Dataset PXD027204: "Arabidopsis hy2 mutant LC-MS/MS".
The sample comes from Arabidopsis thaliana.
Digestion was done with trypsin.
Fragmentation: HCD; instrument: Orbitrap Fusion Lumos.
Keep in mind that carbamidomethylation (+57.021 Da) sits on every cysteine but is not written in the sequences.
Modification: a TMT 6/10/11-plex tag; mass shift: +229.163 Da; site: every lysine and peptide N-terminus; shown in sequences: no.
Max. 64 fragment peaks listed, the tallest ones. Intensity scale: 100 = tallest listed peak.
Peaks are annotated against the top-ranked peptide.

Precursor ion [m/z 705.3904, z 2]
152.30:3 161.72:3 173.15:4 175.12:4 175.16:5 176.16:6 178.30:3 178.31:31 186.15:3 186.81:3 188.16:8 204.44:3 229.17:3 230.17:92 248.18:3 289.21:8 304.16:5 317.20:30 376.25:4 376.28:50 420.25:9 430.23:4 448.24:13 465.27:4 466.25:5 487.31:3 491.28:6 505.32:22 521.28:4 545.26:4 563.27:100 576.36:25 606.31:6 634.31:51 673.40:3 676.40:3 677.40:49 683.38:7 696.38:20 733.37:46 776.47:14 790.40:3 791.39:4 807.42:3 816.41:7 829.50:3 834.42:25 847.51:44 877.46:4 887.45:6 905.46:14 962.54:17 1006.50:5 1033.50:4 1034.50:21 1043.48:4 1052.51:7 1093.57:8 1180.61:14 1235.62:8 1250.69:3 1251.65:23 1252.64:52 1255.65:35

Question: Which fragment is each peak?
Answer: 376.28 -> y1, 505.32 -> y2, 576.36 -> y3, 677.40 -> y4, 776.47 -> y5, 847.51 -> y6, 962.54 -> y7, 1093.57 -> y8, 317.20 -> b1, 448.24 -> b2, 563.27 -> b3, 634.31 -> b4, 733.37 -> b5, 834.42 -> b6, 905.46 -> b7, 1034.50 -> b8, 487.31 -> y2-18, 829.50 -> y6-18, 430.23 -> b2-18, 545.26 -> b3-18, 816.41 -> b6-18, 887.45 -> b7-18, 289.21 -> a1, 420.25 -> a2, 606.31 -> a4, 877.46 -> a7, 1006.50 -> a8, 696.38 -> prec-18(2+), 230.17 -> whole tag

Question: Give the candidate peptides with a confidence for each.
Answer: SMDAVTAEK (near certain, 99%)